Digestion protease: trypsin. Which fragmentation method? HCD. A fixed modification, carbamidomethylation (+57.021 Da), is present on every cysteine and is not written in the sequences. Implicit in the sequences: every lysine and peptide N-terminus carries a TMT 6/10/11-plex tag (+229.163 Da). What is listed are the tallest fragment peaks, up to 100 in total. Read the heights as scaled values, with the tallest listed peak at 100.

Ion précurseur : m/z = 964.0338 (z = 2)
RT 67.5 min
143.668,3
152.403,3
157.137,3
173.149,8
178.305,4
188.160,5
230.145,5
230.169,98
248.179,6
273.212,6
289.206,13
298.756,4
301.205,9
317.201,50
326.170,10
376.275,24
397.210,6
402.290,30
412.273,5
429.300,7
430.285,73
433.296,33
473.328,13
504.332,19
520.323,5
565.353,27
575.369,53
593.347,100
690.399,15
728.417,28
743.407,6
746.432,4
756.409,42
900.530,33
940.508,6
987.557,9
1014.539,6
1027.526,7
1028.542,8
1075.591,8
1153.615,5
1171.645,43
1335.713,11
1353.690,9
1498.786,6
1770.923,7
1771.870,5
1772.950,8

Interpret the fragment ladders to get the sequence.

Neutral precursor mass: 1926.053 Da, from m/z 964.0338 at charge 2+.

y series, C-terminal residue first, counted from water plus a proton (19.018):
y1 376.275: +357.257 = K(+229.16)
y2 433.296: +57.021 = G
y3 504.332: +71.036 = A
y4 575.369: +71.037 = A
y5 690.399: +115.030 = D
y7 900.530: +210.131 = a gap that may be L/I + P (this step gives no order)
y8 987.557: +87.027 = S
y10 1171.645: +184.088 = a gap that may be P + S (this step gives no order)
MH+ - last y ion: 755.42 = an unassigned stretch

b series, reading in from the N-terminus, initial value a proton (1.007):
b1 317.201: +316.194 = S with the terminal +229.16
b2 430.285: +113.084 = L/I
b3 593.347: +163.062 = Y
b4 756.409: +163.062 = Y
b 1027.526: +271.117 = a gap that may be D + R (this step gives no order)

Reading, N- to C-terminus: SLYY[gap 184.088]S[gap 210.131]DAAGK (unresolved stretches are given as masses). L is written for L/I.

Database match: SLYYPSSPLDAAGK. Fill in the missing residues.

- PS: calculated 184.085, observed 184.088
- PL: calculated 210.137, observed 210.131
Peptide mass: 1926.050 Da (calculated).

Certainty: confident, 99%
Labelled peaks:
- y1, 376.275
- y2, 433.296
- y3, 504.332
- y4, 575.369
- y5, 690.399
- y7, 900.530
- y8, 987.557
- y10, 1171.645
- b1, 317.201
- b2, 430.285
- b3, 593.347
- b4, 756.409
- b7, 1027.526
- b2-H2O, 412.273
- a1, 289.206
- a2, 402.290
- a3, 565.353
- a4, 728.417
- internal PLD, 326.170
- tag ion, 230.169